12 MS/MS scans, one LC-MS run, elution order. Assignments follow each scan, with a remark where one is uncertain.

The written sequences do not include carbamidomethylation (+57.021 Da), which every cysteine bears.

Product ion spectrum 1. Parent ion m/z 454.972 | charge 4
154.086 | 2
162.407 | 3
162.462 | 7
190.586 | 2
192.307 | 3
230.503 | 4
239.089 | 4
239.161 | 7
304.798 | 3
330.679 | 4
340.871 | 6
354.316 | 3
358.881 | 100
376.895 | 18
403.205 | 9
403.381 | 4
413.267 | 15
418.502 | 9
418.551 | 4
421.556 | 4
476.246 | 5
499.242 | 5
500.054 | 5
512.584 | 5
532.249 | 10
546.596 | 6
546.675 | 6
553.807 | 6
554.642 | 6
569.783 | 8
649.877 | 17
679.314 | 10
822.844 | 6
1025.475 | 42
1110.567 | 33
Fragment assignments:
* 403.205 = y3
* 532.249 = y4
* 679.314 = y5
* 1025.475 = b9
* 569.783 = b10++
Best match: RNPARDEEGIFENNR, probability 90%
Formula: C74H117N27O27
Calculated mass: 1815.8612 Da
Cleavages seen: 4 of 14

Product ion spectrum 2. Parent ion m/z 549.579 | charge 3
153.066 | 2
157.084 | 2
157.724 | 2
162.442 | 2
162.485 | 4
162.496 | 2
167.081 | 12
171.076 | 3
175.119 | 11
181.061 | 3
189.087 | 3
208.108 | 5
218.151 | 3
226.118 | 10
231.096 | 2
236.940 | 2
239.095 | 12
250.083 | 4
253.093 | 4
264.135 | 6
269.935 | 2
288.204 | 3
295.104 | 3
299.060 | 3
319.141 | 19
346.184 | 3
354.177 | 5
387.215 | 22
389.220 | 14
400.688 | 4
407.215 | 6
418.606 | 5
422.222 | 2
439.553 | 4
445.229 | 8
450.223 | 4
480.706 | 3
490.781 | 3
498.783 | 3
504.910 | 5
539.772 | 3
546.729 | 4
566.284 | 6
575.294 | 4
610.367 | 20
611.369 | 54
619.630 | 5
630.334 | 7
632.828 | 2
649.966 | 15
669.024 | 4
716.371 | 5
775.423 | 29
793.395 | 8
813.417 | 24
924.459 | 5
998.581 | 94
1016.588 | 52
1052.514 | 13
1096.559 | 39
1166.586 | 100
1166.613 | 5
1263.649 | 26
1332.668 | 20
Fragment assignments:
* 218.151 = y2
* 716.371 = y6
* 813.417 = y7
* 407.215 = y7++
* 1166.586 = y10
* 1263.649 = y11
* 924.459 = y8-NH3
* 1052.514 = y9-NH3
* 575.294 = y10-NH3++
* 1332.668 = y12-H3PO4
* 189.087 = a2
* 354.177 = internal PQQ
Best match: ESS[Phospho]PPQQPHDVFAK, probability 70%; alternatively ES[Phospho]SPPQQPHDVFAK, probability 20%

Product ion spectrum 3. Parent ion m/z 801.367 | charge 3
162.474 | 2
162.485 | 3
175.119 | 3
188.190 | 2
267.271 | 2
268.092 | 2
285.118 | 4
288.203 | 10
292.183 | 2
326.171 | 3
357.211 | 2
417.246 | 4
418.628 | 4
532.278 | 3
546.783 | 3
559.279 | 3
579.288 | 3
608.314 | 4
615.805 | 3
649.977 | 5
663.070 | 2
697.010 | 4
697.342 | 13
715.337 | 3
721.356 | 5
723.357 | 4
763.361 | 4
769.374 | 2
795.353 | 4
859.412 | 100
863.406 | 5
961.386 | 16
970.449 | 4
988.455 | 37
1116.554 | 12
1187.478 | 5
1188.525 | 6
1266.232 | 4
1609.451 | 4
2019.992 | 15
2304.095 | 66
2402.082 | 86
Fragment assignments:
* 175.119 = y1
* 288.203 = y2
* 417.246 = y3
* 532.278 = y4
* 859.412 = y7
* 988.455 = y8
* 1116.554 = y9
* 608.314 = y10++
* 721.356 = y12++
* 2019.992 = y18
* 961.386 = b9
* 1187.478 = b11
* 970.449 = y8-H2O
* 285.118 = b3-H3PO4
* 863.406 = b9-H3PO4
* 723.357 = b14-H3PO4++
* 795.353 = precursor-H2O+++
* 2402.082 = precursor
* 326.171 = internal PEV
* 357.211 = internal EVK
* 579.288 = internal PTHTAA
Best match: S[Phospho]QSPTHTAAPEVKEPTEDELR, probability 50%; alternatively SQS[Phospho]PTHTAAPEVKEPTEDELR, probability 40%

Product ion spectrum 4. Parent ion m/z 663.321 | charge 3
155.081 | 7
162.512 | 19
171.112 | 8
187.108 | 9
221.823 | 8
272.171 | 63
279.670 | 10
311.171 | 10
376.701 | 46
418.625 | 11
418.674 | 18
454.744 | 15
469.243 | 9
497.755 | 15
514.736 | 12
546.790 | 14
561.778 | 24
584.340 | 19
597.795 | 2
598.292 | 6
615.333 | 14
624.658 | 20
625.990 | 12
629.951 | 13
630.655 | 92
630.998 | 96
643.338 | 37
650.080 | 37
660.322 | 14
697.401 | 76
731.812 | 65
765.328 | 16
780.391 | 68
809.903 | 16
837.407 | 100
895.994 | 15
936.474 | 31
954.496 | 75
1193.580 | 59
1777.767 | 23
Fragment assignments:
* 272.171 = y2
* 643.338 = b6
* 780.391 = b7
* 837.407 = b8
* 936.474 = b9
* 561.778 = b11++
* 1193.580 = b12
* 697.401 = y7-H3PO4
* 954.496 = y10-H3PO4
* 660.322 = b14-H2O++
* 809.903 = b17-H3PO4++
* 615.333 = a6
* 630.655 = precursor-H3PO4+++
* 155.081 = internal PG
* 187.108 = internal SV
Best match: RPGQGFHGVGEAGSVLS[Phospho]PR, probability 75%; alternatively RPGQGFHGVGEAGS[Phospho]VLSPR, probability 15%

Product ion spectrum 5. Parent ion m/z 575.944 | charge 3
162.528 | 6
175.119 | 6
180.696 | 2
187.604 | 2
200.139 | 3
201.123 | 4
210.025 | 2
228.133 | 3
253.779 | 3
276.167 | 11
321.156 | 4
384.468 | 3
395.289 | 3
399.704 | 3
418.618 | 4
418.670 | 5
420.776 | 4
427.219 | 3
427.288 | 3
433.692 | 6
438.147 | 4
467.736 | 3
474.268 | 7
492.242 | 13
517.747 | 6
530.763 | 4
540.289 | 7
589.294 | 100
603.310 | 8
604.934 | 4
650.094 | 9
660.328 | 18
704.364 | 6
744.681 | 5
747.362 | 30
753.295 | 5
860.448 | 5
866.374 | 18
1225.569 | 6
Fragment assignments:
* 175.119 = y1
* 276.167 = y2
* 492.242 = y4
* 589.294 = y5
* 660.328 = y6
* 747.362 = y7
* 860.448 = y8
* 201.123 = b2
* 866.374 = b7
* 433.692 = b7++
* 540.289 = b5-H3PO4
* 200.139 = internal NI-CO
* 228.133 = internal NI
* 438.147 = internal RS[Phospho]N
Best match: LSRS[Phospho]NIDLSAPSETR, probability 80%; alternatively LS[Phospho]RSNIDLSAPSETR, probability 15%

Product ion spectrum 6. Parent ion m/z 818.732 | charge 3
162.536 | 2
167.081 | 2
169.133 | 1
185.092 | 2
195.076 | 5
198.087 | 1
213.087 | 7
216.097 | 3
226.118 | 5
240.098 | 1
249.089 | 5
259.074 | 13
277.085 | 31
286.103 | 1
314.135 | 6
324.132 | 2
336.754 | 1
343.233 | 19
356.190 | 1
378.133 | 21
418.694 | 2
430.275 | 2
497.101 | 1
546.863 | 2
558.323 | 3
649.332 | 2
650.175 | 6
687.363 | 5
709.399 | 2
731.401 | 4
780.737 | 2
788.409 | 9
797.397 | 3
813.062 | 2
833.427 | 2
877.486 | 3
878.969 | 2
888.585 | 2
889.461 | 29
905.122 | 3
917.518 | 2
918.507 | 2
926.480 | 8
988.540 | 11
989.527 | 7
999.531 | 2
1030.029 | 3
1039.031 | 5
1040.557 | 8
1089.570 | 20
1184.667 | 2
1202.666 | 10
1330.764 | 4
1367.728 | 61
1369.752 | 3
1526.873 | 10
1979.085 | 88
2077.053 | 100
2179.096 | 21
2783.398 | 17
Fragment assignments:
* 343.233 = y3
* 558.323 = y5
* 687.363 = y6
* 788.409 = y7
* 889.461 = y8
* 988.540 = y9
* 1089.570 = y10
* 1202.666 = y11
* 1330.764 = y12
* 1526.873 = y14
* 926.480 = y17++
* 2077.053 = y19
* 1039.031 = y19++
* 277.085 = b2
* 378.133 = b3
* 877.486 = y17-H3PO4++
* 1979.085 = y19-H3PO4
* 1030.029 = y19-H2O++
* 1040.557 = y20-H3PO4++
* 213.087 = b2-CH4SO
* 259.074 = b2-H2O
* 314.135 = b3-CH4SO
* 249.089 = a2
* 797.397 = precursor-CH4SO+++
* 813.062 = precursor-NH3+++
* 198.087 = internal QS-H2O
* 216.097 = internal QS
* 226.118 = internal PQ
Best match: M[Oxidation]ETPQSAS[Phospho]PVKITVTTESQPVK, probability 70%; alternatively M[Oxidation]ETPQS[Phospho]ASPVKITVTTESQPVK, probability 25%

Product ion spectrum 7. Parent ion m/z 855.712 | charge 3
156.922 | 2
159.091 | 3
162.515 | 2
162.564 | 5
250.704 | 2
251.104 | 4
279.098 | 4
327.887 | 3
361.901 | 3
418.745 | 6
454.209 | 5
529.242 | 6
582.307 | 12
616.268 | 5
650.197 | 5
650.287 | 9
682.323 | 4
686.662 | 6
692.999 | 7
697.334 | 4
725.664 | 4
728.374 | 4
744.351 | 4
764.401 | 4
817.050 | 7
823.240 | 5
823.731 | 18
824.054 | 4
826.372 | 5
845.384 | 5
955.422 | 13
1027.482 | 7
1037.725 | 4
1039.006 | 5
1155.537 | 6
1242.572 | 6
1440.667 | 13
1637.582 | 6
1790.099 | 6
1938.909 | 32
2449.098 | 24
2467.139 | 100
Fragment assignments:
* 454.209 = y3
* 582.307 = y4
* 697.334 = y5
* 826.372 = y6
* 955.422 = y7
* 1155.537 = y9
* 1242.572 = y10
* 1440.667 = y12
* 279.098 = b2
* 529.242 = b4
* 616.268 = b5
* 845.384 = b8
* 1938.909 = y18-H3PO4
* 1027.482 = b10-H3PO4
* 251.104 = a2
Best match: DYLHSAGTIS[Phospho]PTSSLEEDKCFK, probability 98%
Formula: C107H166N27O42PS
Calculated mass: 2564.1142 Da
Cleavages seen: 12 of 21

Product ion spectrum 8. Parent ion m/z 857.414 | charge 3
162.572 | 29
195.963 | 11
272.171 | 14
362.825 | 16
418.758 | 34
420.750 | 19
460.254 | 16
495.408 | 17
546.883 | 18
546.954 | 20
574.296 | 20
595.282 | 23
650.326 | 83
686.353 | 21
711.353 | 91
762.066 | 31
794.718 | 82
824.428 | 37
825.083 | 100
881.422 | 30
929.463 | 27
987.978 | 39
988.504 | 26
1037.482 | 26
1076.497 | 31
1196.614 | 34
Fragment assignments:
* 272.171 = y2
* 460.254 = y4
* 574.296 = y5
* 711.353 = y6
* 824.428 = y7
* 1196.614 = y11
* 794.718 = y22+++
* 987.978 = y19-H3PO4++
Best match: TSPLVHS[Phospho]DSSLGLGDSLLHNSTPR, probability 25%; alternatively TSPLVHSDSS[Phospho]LGLGDSLLHNSTPR, probability 25%; alternatively TSPLVHSDS[Phospho]SLGLGDSLLHNSTPR, probability 20%; alternatively TS[Phospho]PLVHSDSSLGLGDSLLHNSTPR, probability 10%
Protein match: Echinoderm microtubule-associated protein-like 4 (LOC113113043, A0A6P6QP79)

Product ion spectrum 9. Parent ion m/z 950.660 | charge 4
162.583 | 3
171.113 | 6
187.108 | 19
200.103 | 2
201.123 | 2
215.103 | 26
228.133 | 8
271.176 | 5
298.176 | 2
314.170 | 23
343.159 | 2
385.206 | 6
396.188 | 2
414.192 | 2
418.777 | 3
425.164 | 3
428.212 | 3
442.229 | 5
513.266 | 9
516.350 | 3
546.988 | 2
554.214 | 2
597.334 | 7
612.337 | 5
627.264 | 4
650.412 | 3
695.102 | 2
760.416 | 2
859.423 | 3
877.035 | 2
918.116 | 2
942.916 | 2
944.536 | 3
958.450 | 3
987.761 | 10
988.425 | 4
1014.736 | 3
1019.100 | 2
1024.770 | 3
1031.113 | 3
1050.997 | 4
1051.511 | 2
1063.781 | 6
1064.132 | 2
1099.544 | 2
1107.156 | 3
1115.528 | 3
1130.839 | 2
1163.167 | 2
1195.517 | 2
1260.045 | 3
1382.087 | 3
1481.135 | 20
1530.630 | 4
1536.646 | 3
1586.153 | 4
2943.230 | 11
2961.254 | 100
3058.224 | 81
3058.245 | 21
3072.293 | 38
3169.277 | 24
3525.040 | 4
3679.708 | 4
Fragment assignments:
* 516.350 = y4
* 760.416 = y6
* 944.536 = y8
* 859.423 = y14++
* 942.916 = y15++
* 215.103 = b2
* 314.170 = b3
* 385.206 = b4
* 442.229 = b5
* 513.266 = b6
* 612.337 = b7
* 3169.277 = b27
* 1050.997 = y17-H3PO4++
* 1115.528 = y18-H3PO4++
* 1195.517 = y19-H3PO4++
* 1260.045 = y20-H3PO4++
* 1382.087 = y22-H3PO4++
* 2961.254 = y24-H3PO4
* 1481.135 = y24-H3PO4++
* 1586.153 = y25-NH3++
* 187.108 = a2
* 171.113 = internal VA
* 200.103 = internal AGA
* 228.133 = internal VAG
Best match: DVVAGAVEPTDEECEWQS[Phospho]DREEEDLAEDLQKK, probability 99%
Formula: C154H240N41O67PS
Calculated mass: 3798.6092 Da
Cleavages seen: 12 of 31
Protein match: Nucleosome assembly protein 1-like 4 isoform X1 (LOC113043583, A0A6P6JGU0)

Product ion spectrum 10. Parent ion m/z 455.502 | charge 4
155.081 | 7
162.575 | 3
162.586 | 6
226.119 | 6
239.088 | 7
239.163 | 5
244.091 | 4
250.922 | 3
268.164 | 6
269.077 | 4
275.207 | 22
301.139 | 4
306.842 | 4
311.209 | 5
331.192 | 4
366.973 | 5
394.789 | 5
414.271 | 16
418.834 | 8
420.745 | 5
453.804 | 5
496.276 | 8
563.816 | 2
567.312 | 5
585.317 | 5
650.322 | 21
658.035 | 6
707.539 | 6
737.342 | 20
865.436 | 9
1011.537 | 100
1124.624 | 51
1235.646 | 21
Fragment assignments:
* 275.207 = y2
* 1011.537 = y9
* 1124.624 = y10
* 226.119 = b3
* 567.312 = b6
* 1235.646 = y11-NH3
* 155.081 = internal PG
* 244.091 = internal DQ
* 268.164 = internal PGL
* 496.276 = internal PGLLD
Best match: APGLLDQIGRFFGGDKK, probability 90%
Formula: C83H131N23O23
Calculated mass: 1817.9788 Da
Cleavages seen: 5 of 16
Protein match: Myelin basic protein (LOC113062336, A0A6P6LTU6)

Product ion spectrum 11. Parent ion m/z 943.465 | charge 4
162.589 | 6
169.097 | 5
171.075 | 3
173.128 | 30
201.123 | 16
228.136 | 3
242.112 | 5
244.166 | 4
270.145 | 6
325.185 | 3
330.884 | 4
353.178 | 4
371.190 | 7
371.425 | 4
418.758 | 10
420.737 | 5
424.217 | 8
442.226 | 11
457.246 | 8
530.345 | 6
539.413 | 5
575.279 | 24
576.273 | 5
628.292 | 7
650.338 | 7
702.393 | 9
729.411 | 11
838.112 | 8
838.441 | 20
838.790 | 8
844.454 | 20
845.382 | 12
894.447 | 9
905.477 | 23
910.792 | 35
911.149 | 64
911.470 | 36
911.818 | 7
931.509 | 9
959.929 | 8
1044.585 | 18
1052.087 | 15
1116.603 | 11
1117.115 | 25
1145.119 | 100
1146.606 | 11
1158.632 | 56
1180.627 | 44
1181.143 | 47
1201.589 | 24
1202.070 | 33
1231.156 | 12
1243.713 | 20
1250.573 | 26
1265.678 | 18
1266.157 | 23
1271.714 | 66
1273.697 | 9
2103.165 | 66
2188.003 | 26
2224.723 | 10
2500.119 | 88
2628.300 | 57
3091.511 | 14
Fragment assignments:
* 575.279 = y5
* 959.929 = y17++
* 2188.003 = y20
* 2500.119 = y24
* 1250.573 = y24++
* 530.345 = b4
* 702.393 = b6
* 931.509 = b8
* 1044.585 = b9
* 1158.632 = b10
* 1271.714 = b11
* 894.447 = y8-H3PO4
* 845.382 = y15-NH3++
* 1201.589 = y24-H3PO4++
* 457.246 = b8-H2O++
* 1243.713 = a11
* 242.112 = internal SGP
* 270.145 = internal PAT
* 325.185 = internal NLP
Best match: RLFLGDQTINLPASGPATPDSVESIAQHLS[Phospho]PESSR, probability 85%
Formula: C159H257N46O58P
Calculated mass: 3769.8312 Da
Cleavages seen: 9 of 34

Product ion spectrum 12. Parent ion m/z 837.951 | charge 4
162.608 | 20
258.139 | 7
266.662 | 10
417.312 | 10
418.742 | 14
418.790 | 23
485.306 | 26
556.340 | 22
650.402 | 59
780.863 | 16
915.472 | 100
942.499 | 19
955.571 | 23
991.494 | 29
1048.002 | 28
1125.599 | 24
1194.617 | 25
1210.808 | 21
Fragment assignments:
* 485.306 = y4
* 556.340 = y5
* 915.472 = y8
* 1125.599 = y10
* 991.494 = y18++
* 1048.002 = y19++
* 955.571 = b10
* 1194.617 = y11-H3PO4
* 942.499 = y18-H3PO4++
Best match: KLSAVSLGQAISVLGAQAAYKS[Phospho]PITEEAPQIK, probability 55%

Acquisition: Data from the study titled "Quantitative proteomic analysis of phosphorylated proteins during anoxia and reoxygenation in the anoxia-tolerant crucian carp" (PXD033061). The origin of the sample is Carassius carassius. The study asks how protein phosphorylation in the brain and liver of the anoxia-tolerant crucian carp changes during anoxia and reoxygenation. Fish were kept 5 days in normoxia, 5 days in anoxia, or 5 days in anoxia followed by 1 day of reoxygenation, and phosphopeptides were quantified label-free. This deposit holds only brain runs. Experimental condition: material: brain; extract: phosphopeptides (TiO2 enrichment). Proteolysis: trypsin. Measurements were performed with Q Exactive as the instrument.